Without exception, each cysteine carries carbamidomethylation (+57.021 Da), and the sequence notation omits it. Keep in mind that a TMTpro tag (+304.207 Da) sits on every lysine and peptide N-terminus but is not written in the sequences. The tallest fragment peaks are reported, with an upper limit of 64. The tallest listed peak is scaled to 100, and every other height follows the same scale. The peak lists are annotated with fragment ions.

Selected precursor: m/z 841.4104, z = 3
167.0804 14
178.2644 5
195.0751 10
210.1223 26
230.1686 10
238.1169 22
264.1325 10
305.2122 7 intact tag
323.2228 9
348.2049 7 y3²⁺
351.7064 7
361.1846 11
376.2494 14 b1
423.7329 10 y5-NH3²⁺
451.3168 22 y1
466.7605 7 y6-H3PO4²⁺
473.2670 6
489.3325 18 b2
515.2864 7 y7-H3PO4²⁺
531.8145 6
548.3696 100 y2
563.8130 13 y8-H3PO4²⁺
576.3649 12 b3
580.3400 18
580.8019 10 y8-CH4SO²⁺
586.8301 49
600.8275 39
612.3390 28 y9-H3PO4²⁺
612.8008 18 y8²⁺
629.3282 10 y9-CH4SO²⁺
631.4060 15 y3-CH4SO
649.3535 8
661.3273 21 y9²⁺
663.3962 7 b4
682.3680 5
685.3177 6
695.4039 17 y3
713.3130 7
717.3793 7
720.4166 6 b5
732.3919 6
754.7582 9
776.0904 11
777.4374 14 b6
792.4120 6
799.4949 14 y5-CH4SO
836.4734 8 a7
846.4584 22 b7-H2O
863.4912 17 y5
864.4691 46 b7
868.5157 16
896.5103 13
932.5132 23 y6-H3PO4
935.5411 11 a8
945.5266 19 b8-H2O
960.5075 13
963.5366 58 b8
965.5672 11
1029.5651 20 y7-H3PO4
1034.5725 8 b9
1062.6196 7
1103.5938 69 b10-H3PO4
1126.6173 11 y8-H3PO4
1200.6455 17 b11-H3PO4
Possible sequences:
#1 ALSSGGSVAS[+79.9663]PPPS[+79.9663]PAM[+15.9949]PK, 99%
Formula: C91[13C]14H176N22[15N]4O38P2S | Calculated mass: 2521.2186 Da | Matched intensity: 66% | Bond coverage: 15 of 18 | Precursor neutral mass: 2521.209 Da

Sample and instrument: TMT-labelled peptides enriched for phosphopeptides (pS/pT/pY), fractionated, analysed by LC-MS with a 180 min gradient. Recorded for this sample: fraction: 1. The protease used was trypsin. Acquired with HCD fragmentation.